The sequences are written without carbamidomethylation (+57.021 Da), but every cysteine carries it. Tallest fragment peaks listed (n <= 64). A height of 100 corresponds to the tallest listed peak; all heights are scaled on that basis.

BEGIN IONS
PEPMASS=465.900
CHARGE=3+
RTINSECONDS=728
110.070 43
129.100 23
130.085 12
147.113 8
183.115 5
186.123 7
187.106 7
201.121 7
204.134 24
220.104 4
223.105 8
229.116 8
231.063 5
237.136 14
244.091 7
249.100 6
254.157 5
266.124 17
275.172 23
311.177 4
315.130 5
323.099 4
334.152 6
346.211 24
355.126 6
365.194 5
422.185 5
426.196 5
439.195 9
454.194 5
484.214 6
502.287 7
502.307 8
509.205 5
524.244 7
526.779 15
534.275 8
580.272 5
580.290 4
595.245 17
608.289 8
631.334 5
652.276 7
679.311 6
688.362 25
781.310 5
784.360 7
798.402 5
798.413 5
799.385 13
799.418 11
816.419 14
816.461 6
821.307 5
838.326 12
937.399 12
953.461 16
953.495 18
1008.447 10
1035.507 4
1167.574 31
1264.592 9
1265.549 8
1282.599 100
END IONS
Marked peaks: 147.113 y1 +K, 204.134 y2 +G, 275.172 y3 +A, 346.211 y4 +A, 631.334 y7 +EGV, 688.362 y8 +G, 816.419 y9 +Q, 526.779 y11 2+ +VH, 1167.574 y12 +D, 1282.599 y13 +D, 229.116 b2 +ID, 580.272 b5 +DVH, 130.085 y1-NH3, 186.123 y2-H2O, 187.106 y2-NH3, 798.413 y9-H2O, 799.385 y9-NH3, 1264.592 y13-H2O, 201.121 a2, 231.063 int. DD, 237.136 int. VH, 244.091 int. GEG, 266.124 int. HQ, 315.130 int. QGE, 365.194 int. VHQ, 110.070 Imm-H
Plausible peptides:
* IDDVHQGEGVAAGK - 0.99
Modifications: none
Elemental formula: C58H94N18O22
Monoisotopic mass: 1394.6790 Da
Backbone bonds with an ion: 10 of 13
Residues whose order the peaks leave open: V4-H5, E8-V10

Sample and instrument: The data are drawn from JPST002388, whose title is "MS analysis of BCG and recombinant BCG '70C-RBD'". The proteins were cleaved with trypsin. What were the spectra measured on? TripleTOF 5600.